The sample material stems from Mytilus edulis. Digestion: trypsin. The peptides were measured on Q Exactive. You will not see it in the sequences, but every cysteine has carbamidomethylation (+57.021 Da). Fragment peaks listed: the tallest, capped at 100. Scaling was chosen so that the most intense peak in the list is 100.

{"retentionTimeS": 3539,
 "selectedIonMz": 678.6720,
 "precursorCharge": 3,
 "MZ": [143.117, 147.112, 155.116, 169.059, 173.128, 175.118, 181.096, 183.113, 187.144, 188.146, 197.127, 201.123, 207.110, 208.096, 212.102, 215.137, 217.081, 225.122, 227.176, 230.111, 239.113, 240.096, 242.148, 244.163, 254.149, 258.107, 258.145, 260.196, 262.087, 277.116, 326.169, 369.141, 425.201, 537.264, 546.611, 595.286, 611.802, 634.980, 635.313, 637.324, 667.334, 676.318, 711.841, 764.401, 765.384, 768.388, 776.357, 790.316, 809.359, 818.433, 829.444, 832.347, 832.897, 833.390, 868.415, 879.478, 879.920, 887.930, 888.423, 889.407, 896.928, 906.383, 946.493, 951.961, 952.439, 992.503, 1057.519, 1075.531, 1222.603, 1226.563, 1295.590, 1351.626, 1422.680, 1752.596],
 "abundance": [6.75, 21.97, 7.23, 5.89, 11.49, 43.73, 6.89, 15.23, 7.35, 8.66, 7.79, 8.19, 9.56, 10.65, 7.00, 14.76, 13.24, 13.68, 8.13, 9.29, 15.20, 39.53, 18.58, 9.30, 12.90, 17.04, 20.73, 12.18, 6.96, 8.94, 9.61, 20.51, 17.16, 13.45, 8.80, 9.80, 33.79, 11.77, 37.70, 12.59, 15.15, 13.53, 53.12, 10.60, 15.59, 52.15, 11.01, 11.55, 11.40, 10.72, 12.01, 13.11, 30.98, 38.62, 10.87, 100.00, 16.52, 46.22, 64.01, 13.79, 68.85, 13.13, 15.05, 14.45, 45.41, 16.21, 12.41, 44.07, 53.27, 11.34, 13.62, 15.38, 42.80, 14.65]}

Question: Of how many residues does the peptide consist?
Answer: 16 residues.

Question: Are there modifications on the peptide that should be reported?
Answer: Modifications to report: none.

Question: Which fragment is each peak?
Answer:
ion	m/z
y1	147.112
b2-17	225.122
internal-QE-28	230.111
internal-QE-18	240.096
b2	242.148
internal-QE	258.107
y2-18	258.145
internal-EF	277.116
y9^2	611.802
y10-18^2	667.334
y10^2	676.318
y11^2	711.841
y12^2	768.388
y13^2	832.897
b14^2	879.920
y14-18^2	887.930
y14-17^2	888.423
y14^2	896.928
y7	946.493
y15-18^2	951.961
y15-17^2	952.439
y8-18	1057.519
y8	1075.531
y9	1222.603
y10	1351.626
y11	1422.680

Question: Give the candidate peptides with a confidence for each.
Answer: {"IQQEIAEFEEQRKEEK": "good, 90%"}

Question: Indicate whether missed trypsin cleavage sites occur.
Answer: The count is 2, after R12 and K13.

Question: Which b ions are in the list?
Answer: b2 and b14.

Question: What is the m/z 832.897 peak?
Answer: m/z 832.897: y13^2, the last 13 residues (EIAEFEEQRKEEK), charge 2+.